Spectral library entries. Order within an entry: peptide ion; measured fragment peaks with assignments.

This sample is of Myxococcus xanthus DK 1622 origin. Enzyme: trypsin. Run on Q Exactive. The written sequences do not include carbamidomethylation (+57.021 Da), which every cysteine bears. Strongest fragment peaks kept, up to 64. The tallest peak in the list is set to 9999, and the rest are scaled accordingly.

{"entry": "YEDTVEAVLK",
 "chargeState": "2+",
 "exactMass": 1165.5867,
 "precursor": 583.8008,
 "moz": [84.045, 84.082, 86.097, 91.055, 102.055, 110.072, 119.049, 120.081, 129.102, 130.086, 133.044, 136.076, 143.118, 147.044, 147.113, 155.082, 155.118, 171.113, 173.056, 175.119, 185.165, 201.124, 202.086, 207.113, 213.160, 215.138, 219.116, 229.119, 235.107, 247.109, 249.160, 260.197, 265.118, 267.115, 272.172, 293.113, 298.141, 300.155, 312.178, 353.218, 359.268, 371.230, 401.205, 408.138, 430.302, 445.192, 466.305, 490.261, 498.220, 510.231, 516.230, 559.346, 581.267, 589.335, 615.299, 658.409, 759.464, 823.427, 874.487, 880.466, 889.468, 919.463, 985.521, 1003.529],
 "rel": [305, 534, 3969, 360, 481, 868, 421, 572, 961, 429, 268, 9999, 300, 260, 672, 283, 214, 275, 324, 1373, 253, 378, 494, 247, 280, 235, 395, 233, 236, 309, 694, 806, 3964, 424, 1492, 1333, 243, 559, 1406, 246, 354, 311, 219, 295, 409, 320, 243, 261, 285, 227, 644, 485, 417, 255, 343, 342, 458, 287, 1681, 224, 328, 291, 245, 615],
 "assignment": ["imm. E-H2O", "imm. K-NH3", "imm. L/I", "", "imm. E", "", "", "", "y1-H2O", "y1-NH3", "", "imm. Y", "int(AV-CO)", "", "y1", "", "", "int(AV)", "", "", "int(VL-CO)", "int(TV)", "", "", "int(VL)", "", "", "int(VE)", "", "", "", "y2", "a2", "", "", "b2", "", "int(VEA)", "", "", "y3", "y7-H2O++", "int(TVEA)", "b3", "y4", "int(EDTV)", "", "", "", "", "", "y5", "", "", "", "y6", "y7", "", "y8", "", "", "", "y9-H2O", "y9"]}
Assignment confidence: 0.99

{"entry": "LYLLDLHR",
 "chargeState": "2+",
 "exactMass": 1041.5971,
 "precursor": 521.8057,
 "moz": [74.061, 84.045, 84.081, 86.097, 88.040, 101.071, 102.055, 110.072, 115.087, 116.071, 120.081, 126.128, 129.102, 130.086, 136.076, 143.081, 147.113, 157.133, 158.093, 159.092, 167.056, 169.134, 173.128, 175.119, 181.061, 183.149, 185.165, 187.144, 199.072, 199.180, 200.140, 209.092, 209.140, 211.144, 213.160, 214.119, 217.134, 227.175, 235.118, 237.135, 249.160, 277.155, 295.151, 299.061, 301.060, 312.177, 383.732, 390.239, 425.262, 441.197, 465.718, 471.235, 472.239, 540.290, 570.240, 588.309, 617.359, 653.373, 718.354, 766.456, 798.452, 829.518, 833.378, 929.519],
 "rel": [319, 1316, 1442, 9999, 420, 499, 1423, 1919, 390, 229, 1341, 302, 1698, 302, 5317, 237, 511, 248, 263, 471, 250, 276, 254, 2120, 254, 543, 1332, 223, 483, 685, 233, 230, 357, 282, 992, 244, 239, 329, 252, 454, 4917, 2429, 258, 283, 357, 483, 250, 292, 1594, 220, 698, 221, 276, 1308, 301, 373, 288, 1950, 257, 2895, 236, 347, 228, 634],
 "assignment": ["", "", "", "imm. L/I", "imm. D", "", "", "imm. H", "", "", "", "", "", "", "imm. Y", "", "", "", "y1-NH3", "", "", "", "", "y1", "", "", "", "", "", "int(LL-CO)", "", "", "", "", "", "", "", "int(LL)", "", "", "a2", "b2", "y2-NH3", "", "", "y2", "y6++", "b3", "y3", "", "", "", "", "y4", "", "", "", "y5", "", "y6", "", "", "", "y7"]}
Assignment confidence: 0.99

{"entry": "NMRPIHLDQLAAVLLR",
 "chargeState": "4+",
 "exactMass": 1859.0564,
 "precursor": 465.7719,
 "moz": [129.103, 131.767, 143.119, 152.277, 158.092, 159.092, 171.113, 175.119, 183.150, 185.165, 186.124, 187.108, 199.181, 201.146, 212.103, 227.175, 227.259, 271.177, 284.197, 288.202, 361.199, 375.197, 401.287, 402.193, 414.241, 431.741, 489.252, 497.766, 500.355, 534.342, 539.284, 553.283, 571.393, 591.361, 595.827, 609.822, 642.436, 645.338, 680.857, 704.444, 749.388, 832.495, 977.493],
 "rel": [2019, 385, 1359, 383, 456, 403, 1478, 5336, 423, 456, 498, 448, 3203, 474, 648, 1672, 679, 1488, 424, 3808, 551, 1893, 8271, 742, 485, 790, 6000, 3061, 4470, 511, 2529, 9999, 8149, 707, 1481, 2408, 782, 2467, 460, 2182, 2330, 593, 1440],
 "assignment": ["", "", "int(AV-CO)", "", "y1-NH3", "", "int(AV)", "y1", "", "", "", "", "int(LL-CO)", "y3++", "", "int(LL)", "", "y2-NH3", "int(AVL)", "y2", "", "b6++", "y3", "b3", "", "b7++", "b8++", "", "y4", "", "", "b9++", "y5", "", "", "b10++", "y6", "b11++", "b12++", "", "b6", "", "b8"]}
Assignment confidence: 0.99

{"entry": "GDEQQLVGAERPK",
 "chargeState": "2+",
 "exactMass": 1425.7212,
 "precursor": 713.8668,
 "moz": [101.072, 102.055, 110.072, 129.102, 173.056, 175.119, 201.124, 209.140, 229.117, 237.134, 240.099, 244.166, 245.077, 246.155, 257.125, 258.108, 301.187, 302.098, 319.124, 341.218, 344.147, 347.183, 353.182, 368.158, 370.214, 400.267, 402.246, 412.144, 414.209, 428.287, 430.156, 435.707, 486.230, 491.282, 515.317, 540.198, 541.190, 542.772, 554.808, 558.215, 600.278, 618.321, 626.273, 628.346, 640.337, 654.281, 657.368, 671.297, 705.354, 733.346, 756.436, 759.393, 770.378, 869.520, 870.400, 870.538, 971.449, 980.561, 997.577, 1061.550, 1172.596, 1183.566, 1188.607, 1189.626],
 "rel": [1190, 518, 2433, 585, 1445, 1102, 1138, 3525, 839, 2666, 1282, 1362, 431, 1867, 1181, 594, 352, 1451, 544, 339, 1726, 1003, 397, 483, 319, 923, 1095, 460, 481, 1355, 1178, 907, 559, 331, 552, 347, 360, 482, 577, 1398, 400, 510, 388, 527, 400, 488, 9999, 395, 486, 1172, 7548, 384, 373, 3147, 1395, 538, 1484, 508, 2185, 991, 376, 411, 388, 2663],
 "assignment": ["imm. Q", "imm. E", "", "y1-H2O", "b2", "", "", "", "", "", "int(EQ-H2O)", "y2", "int(DE)", "", "int(QQ)", "int(EQ)", "", "b3", "", "int(QLV)", "", "", "", "", "", "y3", "", "b4-H2O", "int(GAER)", "", "b4", "", "", "", "", "", "b5-NH3", "", "y10-NH3++", "b5", "", "", "", "", "y6-NH3", "", "y6", "b6", "prec-NH3++", "", "y7", "", "", "y8", "", "", "", "y9-NH3", "y9", "", "", "b11", "", ""]}
Assignment confidence: 0.99

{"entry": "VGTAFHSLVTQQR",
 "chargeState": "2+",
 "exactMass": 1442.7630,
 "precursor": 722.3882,
 "moz": [110.071, 120.081, 129.102, 157.097, 175.119, 211.132, 212.103, 240.134, 246.155, 258.143, 283.175, 285.134, 300.181, 311.170, 329.180, 340.173, 377.182, 391.161, 431.232, 476.258, 484.766, 532.282, 558.298, 585.313, 593.815, 613.309, 631.347, 644.341, 672.851, 713.378, 744.432, 831.467, 832.459, 968.531, 1115.586],
 "rel": [3059, 1916, 1023, 638, 1914, 1594, 567, 994, 944, 1360, 918, 912, 625, 2541, 923, 576, 589, 879, 701, 714, 4077, 1859, 763, 977, 705, 970, 2678, 692, 660, 2713, 3418, 9999, 1542, 7741, 2911],
 "assignment": ["imm. H", "imm. F", "a2", "b2", "y1", "", "", "b3-H2O", "", "b3", "", "int(FH)", "", "b4-H2O", "b4", "", "int(GTAF)", "", "y3", "b5", "y8++", "y4", "y9++", "y10-NH3++", "y10++", "b6", "y5", "y11++", "y12++", "prec-H2O++", "y6", "y7", "", "y8", "y9"]}
Assignment confidence: 0.99